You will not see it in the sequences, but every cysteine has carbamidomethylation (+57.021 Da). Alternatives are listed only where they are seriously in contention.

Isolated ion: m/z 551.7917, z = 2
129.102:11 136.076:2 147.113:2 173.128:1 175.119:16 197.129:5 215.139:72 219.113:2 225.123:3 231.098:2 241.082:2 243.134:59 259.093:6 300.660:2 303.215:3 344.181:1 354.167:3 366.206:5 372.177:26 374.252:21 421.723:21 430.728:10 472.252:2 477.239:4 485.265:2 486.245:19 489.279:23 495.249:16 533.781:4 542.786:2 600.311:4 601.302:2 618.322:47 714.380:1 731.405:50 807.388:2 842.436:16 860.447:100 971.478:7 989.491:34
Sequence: LEELEDAKR
Estimated confidence: near certain, 99%
Competing matches: n/a
Explained intensity: 94%
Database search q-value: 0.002
Residues whose order the peaks leave open: none
Assigned peaks:
ion	m/z
y1 +R	175.119
y2 +K	303.215
y3 +A	374.252
y4 +D	489.279
y5 +E	618.322
y6 +L	731.405
y6(2+)	366.206
y7 +E	860.447
y7(2+)	430.728
y8 +E	989.491
y8(2+)	495.249
b2 +LE	243.134
b3 +E	372.177
b4 +L	485.265
y4-NH3	472.252
y5-H2O	600.311
y5-H2O(2+)	300.660
y6-NH3	714.380
y7-H2O	842.436
y7-H2O(2+)	421.723
y8-H2O	971.478
y8-H2O(2+)	486.245
b2-H2O	225.123
b3-H2O	354.167
a2	215.139
a3	344.181
parent-H2O(2+)	542.786
int(EE-CO)	231.098
int(EE-H2O)	241.082
int(EE)	259.093

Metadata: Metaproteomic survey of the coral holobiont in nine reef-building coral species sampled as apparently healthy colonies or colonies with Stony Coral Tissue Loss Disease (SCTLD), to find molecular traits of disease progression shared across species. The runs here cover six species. Coral skeleton with tissue was lysed in 5% SDS by brushing and tip sonication, then reduced (DTT), alkylated (CAA) and trypsin-digested on micro S-traps; label-free bottom-up LC-MS/MS on an Orbitrap Fusion Lumos. Conditions of this sample: organism: Pseudodiploria clivosa; material: coral nubbin (tissue with skeleton). The peptides result from digestion with trypsin. Mass spectrometer: Orbitrap Fusion Lumos.